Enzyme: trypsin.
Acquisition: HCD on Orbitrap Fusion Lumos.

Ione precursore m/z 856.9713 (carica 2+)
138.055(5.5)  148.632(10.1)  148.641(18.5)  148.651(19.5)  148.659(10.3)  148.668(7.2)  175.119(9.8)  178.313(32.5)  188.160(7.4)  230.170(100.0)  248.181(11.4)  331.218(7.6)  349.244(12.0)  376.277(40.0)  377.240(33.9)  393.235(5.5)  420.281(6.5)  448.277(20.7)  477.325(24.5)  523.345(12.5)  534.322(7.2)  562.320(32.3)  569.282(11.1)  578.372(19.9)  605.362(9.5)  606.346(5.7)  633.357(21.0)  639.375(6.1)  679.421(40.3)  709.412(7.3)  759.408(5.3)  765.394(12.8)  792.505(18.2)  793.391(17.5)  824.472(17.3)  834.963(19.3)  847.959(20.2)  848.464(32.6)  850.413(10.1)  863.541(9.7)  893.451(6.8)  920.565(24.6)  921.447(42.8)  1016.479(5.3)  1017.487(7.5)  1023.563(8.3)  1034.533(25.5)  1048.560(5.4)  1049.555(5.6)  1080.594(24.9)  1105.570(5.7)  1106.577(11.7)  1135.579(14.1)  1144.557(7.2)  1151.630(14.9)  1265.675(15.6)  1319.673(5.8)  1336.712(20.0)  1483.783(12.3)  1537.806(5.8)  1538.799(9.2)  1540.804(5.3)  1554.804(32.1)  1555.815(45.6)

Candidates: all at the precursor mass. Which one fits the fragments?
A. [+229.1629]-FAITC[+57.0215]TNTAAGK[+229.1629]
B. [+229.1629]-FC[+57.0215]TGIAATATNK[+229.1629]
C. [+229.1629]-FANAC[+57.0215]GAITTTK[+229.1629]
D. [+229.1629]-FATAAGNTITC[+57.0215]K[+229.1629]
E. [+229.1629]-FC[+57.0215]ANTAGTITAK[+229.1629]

The answer is [+229.1629]-FANAC[+57.0215]GAITTTK[+229.1629], option C. b and y ions matched in the spectrum: 5 for A, 3 for B, 20 for C, 5 for D and 3 for E.

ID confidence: confident
Fragment matches: 230.170 [cleaved tag], 349.244 [a1], 376.277 [y1], 377.240 [b1], 420.281 [a2], 448.277 [b2], 477.325 [y2], 534.322 [a3], 562.320 [b3], 578.372 [y3], 605.362 [a4], 633.357 [b4], 679.421 [y4], 765.394 [a5], 792.505 [y5], 793.391 [b5], 848.464 [parent-NH3++], 850.413 [b6], 863.541 [y6], 893.451 [a7], 920.565 [y7], 921.447 [b7], 1034.533 [b8], 1080.594 [y8], 1135.579 [b9], 1151.630 [y9], 1265.675 [y10], 1319.673 [b11-H2O], 1336.712 [y11]